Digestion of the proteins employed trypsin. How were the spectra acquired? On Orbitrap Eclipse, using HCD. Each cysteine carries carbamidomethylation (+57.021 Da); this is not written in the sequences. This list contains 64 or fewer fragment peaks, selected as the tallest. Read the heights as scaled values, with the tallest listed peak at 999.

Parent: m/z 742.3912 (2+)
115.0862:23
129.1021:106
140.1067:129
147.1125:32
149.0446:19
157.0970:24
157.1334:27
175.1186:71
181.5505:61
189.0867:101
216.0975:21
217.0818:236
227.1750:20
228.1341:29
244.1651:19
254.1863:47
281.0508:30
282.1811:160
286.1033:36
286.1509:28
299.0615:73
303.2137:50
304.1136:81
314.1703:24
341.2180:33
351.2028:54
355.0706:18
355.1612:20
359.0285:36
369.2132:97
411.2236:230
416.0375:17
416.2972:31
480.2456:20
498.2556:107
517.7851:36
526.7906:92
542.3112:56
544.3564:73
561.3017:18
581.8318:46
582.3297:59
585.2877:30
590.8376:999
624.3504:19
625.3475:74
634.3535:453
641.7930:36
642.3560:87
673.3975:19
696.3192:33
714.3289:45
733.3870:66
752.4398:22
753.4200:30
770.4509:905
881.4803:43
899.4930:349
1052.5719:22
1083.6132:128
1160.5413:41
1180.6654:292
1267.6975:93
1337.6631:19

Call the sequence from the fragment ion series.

The neutral mass calculated from the precursor m/z 742.3912 and charge 2+ is 1482.768 Da.

y ladder (C-terminus first), start = water + proton (19.018):
y1 147.1125: +128.0947 = K
y2 303.2137: +156.1012 = R
y3 416.2972: +113.0835 = L/I
y4 544.3564: +128.0592 = Q
y5 673.3975: +129.0411 = E
y6 770.4509: +97.0534 = P
y7 899.4930: +129.0421 = E
y? 1083.6132: +184.1202 = maybe A + L/I; order not shown
y? 1180.6654: +97.0522 = P
y? 1267.6975: +87.0321 = S
From the last y ion up to MH+: 216.08 = maybe D + T, or E + S; order not shown

Starting from a proton (1.007), the b series reads from the N-terminus:
b2 217.0818: +216.0745 = maybe D + T, or E + S; order not shown
b3 304.1136: +87.0318 = S
b? 585.2877: +281.1741 = an unresolved gap
b? 714.3289: +129.0412 = E
b? 1337.6631: +623.3342 = an unresolved gap
Beyond the last b ion, up to the whole peptide (MH+, less water): 128.10 = K

So far the sequence reads {216.0745}SP{184.1202}EPEQLRK, with masses in place of the unread parts. L = Leu or Ile.

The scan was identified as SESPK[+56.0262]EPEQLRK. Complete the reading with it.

216.0745 Da is SE, whose residues add up to 216.075.
184.1202 Da is K[+56.0262], whose residues add up to 184.121.
Whole peptide: calculated 1482.768 Da, measured 1482.768.

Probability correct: 90%
Marked peaks: 147.1125 [y1+ +K], 303.2137 [y2+ +R], 416.2972 [y3+ +L], 544.3564 [y4+ +Q], 673.3975 [y5+ +E], 770.4509 [y6+ +P], 899.4930 [y7+ +E], 1083.6132 [y8+ +K[+56.0262]], 542.3112 [y8++], 1180.6654 [y9+ +P], 590.8376 [y9++], 1267.6975 [y10+ +S], 634.3535 [y10++], 217.0818 [b2+ +SE], 304.1136 [b3+ +S], 585.2877 [b5+ +PK[+56.0262]], 714.3289 [b6+ +E], 1337.6631 [b11+], 129.1021 [y1-H2O+], 752.4398 [y6-H2O+], 753.4200 [y6-NH3+], 881.4803 [y7-H2O+], 581.8318 [y9-H2O++], 582.3297 [y9-NH3++], 625.3475 [y10-H2O++], 286.1033 [b3-H2O+], 696.3192 [b6-H2O+], 189.0867 [a2+], 733.3870 [precursor-H2O++], 254.1863 [internal PK[+56.0262]-CO], 282.1811 [internal PK[+56.0262]], 314.1703 [internal K[+56.0262]E], 351.2028 [internal SPK[+56.0262]-H2O], 355.1612 [internal PEQ], 369.2132 [internal SPK[+56.0262]], 411.2236 [internal PK[+56.0262]E], 498.2556 [internal ESPK[+56.0262]]